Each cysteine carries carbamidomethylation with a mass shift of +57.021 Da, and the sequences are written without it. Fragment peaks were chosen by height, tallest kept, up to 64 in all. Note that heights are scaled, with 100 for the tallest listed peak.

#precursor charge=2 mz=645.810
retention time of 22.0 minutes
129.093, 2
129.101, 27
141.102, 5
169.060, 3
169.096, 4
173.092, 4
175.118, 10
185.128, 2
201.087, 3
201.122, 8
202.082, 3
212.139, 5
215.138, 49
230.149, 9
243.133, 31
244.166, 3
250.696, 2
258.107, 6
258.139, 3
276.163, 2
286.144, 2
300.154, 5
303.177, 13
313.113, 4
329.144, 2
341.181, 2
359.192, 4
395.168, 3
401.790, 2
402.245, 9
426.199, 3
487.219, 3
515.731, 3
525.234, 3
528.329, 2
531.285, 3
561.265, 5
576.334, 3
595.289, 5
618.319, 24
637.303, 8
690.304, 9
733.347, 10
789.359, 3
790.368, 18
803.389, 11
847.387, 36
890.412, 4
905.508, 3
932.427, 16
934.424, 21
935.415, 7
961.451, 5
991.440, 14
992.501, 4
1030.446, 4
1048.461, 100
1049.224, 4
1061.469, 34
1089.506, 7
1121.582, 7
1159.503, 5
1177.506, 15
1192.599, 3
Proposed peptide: TKEELEEEQR (99%)
Modified residues: none
Elemental formula: C52H87N15O23
Intensity explained: 21%
Bonds covered: 8 of 9
From protein: Matrix-remodeling-associated protein 7 (MXRA7, P84157)
Position in protein: 158-167
Precursor neutral mass: 1289.605 Da
Specificity: one end was not made by the enzyme
Residues the ladder does not order: none
Ions assigned:
y8: 1061.469
y7: 932.427
y2: 303.177
y6: 803.389
y1: 175.118
b2: 230.149
y5: 690.304
p-NH3 2+: 637.303
y4: 561.265
y9 2+: 595.289
b2-H2O: 212.139
b3: 359.192
b3-H2O: 341.181

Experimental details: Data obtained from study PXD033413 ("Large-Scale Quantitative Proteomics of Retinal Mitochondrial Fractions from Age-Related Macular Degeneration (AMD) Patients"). Organism: Homo sapiens. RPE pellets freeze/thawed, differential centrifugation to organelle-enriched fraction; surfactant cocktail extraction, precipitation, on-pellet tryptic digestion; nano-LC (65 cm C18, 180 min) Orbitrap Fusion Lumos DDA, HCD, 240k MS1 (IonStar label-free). Recorded for this sample: material: retinal pigment epithelium, organelle-enriched fraction; clinical group: no AMD (Minnesota Grading System stage 1). Protease for the digest: trypsin. Instrument | Orbitrap Fusion Lumos.